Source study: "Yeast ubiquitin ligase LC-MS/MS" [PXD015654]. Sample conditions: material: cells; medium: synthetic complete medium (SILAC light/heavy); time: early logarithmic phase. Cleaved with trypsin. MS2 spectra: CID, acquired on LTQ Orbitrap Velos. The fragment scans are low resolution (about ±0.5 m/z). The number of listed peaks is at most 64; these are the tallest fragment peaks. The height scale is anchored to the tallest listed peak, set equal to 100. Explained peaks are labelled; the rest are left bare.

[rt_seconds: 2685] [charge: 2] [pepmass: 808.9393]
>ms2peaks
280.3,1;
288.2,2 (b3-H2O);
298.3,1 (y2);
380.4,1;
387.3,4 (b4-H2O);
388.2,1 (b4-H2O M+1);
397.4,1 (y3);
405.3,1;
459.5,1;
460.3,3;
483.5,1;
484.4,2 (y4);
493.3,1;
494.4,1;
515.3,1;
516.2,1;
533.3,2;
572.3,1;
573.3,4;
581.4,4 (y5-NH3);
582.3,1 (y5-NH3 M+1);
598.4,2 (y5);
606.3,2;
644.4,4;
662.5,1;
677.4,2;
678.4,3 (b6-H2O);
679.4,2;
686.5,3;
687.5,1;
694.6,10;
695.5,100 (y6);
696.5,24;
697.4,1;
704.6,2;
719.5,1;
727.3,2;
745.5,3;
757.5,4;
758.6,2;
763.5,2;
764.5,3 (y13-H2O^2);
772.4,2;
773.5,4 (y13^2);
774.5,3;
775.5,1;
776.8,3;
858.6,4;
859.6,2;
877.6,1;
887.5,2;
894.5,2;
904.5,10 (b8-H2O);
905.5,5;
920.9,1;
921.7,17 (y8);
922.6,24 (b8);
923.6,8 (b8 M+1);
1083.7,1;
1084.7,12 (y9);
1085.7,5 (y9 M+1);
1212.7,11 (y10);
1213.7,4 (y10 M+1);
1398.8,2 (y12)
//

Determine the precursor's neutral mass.
1615.864 Da; that is (m/z − 1.00728) times 2.

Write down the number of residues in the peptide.
A total of 14 residues.

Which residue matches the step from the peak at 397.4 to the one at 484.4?
The distance between the peaks is 87.0, which fits the residue mass of serine (S), 87.0.

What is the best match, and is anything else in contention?
AM(ox)SVQYLLPNSVIR(+10) [high, 99%]

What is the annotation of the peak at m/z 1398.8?
The peak at m/z 1398.8 belongs to y12, i.e. the last 12 residues (SVQYLLPNSVIR), charge 1+.

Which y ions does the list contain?
y2, y3, y4, y5, y6, y8, y9, y10, y12 and y13.

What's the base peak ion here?
m/z 695.5 is y6: the last 6 residues (PNSVIR), charge 1+.

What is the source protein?
Nicotinamide/nicotinic acid mononucleotide adenylyltransferase 1 (NMA1, Q06178), residues 365 to 378.